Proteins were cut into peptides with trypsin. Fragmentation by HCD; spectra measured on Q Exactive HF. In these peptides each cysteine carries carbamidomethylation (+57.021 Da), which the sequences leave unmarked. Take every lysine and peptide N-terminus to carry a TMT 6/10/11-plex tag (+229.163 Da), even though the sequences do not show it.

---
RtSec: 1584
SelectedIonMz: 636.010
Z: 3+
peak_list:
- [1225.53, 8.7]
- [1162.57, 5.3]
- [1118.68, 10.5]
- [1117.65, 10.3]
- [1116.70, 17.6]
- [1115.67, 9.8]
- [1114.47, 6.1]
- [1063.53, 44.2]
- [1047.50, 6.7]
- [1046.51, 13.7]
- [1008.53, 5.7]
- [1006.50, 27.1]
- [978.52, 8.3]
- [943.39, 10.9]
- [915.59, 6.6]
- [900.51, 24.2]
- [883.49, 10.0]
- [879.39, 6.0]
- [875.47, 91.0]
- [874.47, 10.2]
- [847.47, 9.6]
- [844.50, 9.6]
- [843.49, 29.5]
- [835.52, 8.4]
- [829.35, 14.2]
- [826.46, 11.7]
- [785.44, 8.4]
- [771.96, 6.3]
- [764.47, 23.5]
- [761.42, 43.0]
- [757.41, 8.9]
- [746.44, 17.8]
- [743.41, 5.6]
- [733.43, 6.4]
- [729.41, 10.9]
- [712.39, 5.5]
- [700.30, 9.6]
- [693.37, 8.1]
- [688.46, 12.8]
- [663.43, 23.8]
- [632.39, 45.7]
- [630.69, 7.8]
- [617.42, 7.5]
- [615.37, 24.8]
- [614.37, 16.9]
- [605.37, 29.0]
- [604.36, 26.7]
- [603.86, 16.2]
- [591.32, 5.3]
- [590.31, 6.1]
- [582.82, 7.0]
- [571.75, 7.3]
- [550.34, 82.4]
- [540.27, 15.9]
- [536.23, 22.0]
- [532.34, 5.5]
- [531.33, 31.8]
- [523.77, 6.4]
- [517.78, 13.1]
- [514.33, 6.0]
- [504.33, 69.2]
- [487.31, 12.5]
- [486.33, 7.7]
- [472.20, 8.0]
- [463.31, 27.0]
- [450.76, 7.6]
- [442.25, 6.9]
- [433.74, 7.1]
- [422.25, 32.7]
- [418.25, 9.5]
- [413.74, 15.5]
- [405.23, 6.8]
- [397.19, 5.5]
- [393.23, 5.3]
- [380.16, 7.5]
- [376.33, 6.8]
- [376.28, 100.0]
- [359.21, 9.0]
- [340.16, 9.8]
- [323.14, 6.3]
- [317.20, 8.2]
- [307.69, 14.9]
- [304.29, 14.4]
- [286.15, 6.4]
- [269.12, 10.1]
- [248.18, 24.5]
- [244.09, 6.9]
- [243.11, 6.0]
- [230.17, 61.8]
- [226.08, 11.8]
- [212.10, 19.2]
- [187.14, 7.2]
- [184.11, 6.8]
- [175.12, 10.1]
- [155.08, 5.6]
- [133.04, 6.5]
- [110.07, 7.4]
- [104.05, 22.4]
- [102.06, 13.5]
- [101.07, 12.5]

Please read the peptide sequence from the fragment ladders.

Precursor m/z 636.010 at 3+ works out to 1905.008 Da neutral mass.

Reading the y ions from the C-terminus, with water plus a proton (19.018) as the start:
y1 376.28: +357.26 = K(+229.16)
y2 504.33: +128.05 = Q
y4 746.44: +242.11 = a gap consistent with E + L/I, or N + Q
y5 843.49: +97.05 = P
y6 900.51: +57.02 = G
Gap from the last y ion to MH+: 1005.51 = a gap that this step does not resolve

The b series is read from the N-terminus and starts from a proton (1.007):
b1 317.20: +316.19 = S with the terminal +229.16
b2 418.25: +101.05 = T
b3 531.33: +113.08 = L/I
b4 632.39: +101.06 = T
b5 761.42: +129.03 = E
b6 875.47: +114.05 = N
b7 1006.50: +131.03 = M
b8 1063.53: +57.03 = G

Result: STLTENMGP[gap 242.11]QK, incomplete where a mass is shown. I and L are not distinguished.

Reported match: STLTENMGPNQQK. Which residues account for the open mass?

Gap 242.11 -> NQ (242.102)
The peptide's calculated mass is 1905.003 Da.

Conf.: near certain, 99%
Ions assigned:
- y1, 376.28
- b6, 875.47
- y2, 504.33
- whole tag, 230.17
- b4, 632.39
- b8, 1063.53
- b5, 761.42
- y5²⁺, 422.25
- b3, 531.33
- y5, 843.49
- b7, 1006.50
- y3-NH3, 615.37
- y6, 900.51
- imm. M, 104.05
- PN internal, 212.10
- y4, 746.44
- b4-H2O, 614.37
- y5-NH3²⁺, 413.74
- b8-NH3, 1046.51
- imm. E, 102.06
- imm. Q, 101.07
- y2-NH3, 487.31
- EN-H2O internal, 226.08
- y5-NH3, 826.46
- y4-NH3, 729.41
- GPN internal, 269.12
- y6-NH3, 883.49
- PNQ internal, 340.16
- a6, 847.47
- b2, 418.25
- b1, 317.20
- y2-H2O, 486.33
- y6²⁺, 450.76
- EN internal, 244.09
- y6-NH3²⁺, 442.25
- PN-CO internal, 184.11
- a5, 733.43
- NQ internal, 243.11
- b5-H2O, 743.41
- GP internal, 155.08
- GPNQ internal, 397.19
Probable co-eluting peptide: YM(+15.99)CENQATISSK (3+, m/z 635.99): y2 463.31, b2 540.27, y3 550.34, y4 663.43, b3 700.30, y5 764.47, b4 829.35, b5 943.39